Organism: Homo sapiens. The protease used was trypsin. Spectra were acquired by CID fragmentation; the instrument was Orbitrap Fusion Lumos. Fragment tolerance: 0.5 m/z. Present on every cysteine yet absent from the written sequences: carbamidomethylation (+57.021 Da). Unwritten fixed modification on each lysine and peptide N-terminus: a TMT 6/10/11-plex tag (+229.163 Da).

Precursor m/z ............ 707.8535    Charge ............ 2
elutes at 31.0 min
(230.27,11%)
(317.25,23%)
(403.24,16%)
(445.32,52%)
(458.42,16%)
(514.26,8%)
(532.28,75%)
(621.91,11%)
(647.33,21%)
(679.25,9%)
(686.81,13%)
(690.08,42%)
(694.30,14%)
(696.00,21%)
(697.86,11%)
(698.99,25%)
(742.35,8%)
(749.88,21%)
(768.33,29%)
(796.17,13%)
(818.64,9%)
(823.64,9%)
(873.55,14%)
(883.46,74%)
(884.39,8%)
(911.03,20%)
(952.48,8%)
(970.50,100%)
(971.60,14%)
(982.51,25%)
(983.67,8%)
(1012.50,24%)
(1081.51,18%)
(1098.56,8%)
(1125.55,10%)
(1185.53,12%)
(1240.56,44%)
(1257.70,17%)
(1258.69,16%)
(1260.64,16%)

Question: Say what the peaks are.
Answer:
403.24,y3
532.28,y4
647.33,y5
873.55,y7
970.50,y8
1098.56,y9
317.25,b1
445.32,b2
768.33,b5
883.46,b6
1012.50,b7
1125.55,b8
1240.56,b9
952.48,y8-H2O
1081.51,y9-NH3
514.26,a3 or y4-H2O
698.99,parent-H2O(2+)
884.39,b6 13C
971.60,y8 13C

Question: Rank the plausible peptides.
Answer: SQPPEDELDR
Certainty: high
Could also be: none in contention

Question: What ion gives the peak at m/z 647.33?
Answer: Ion y5 is the peak at m/z 647.33: the last 5 residues (DELDR), charge 1+.

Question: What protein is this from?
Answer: Thyroid receptor-interacting protein 6 (TRIP6, Q15654), residues 249 to 258.

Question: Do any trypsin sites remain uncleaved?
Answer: Zero.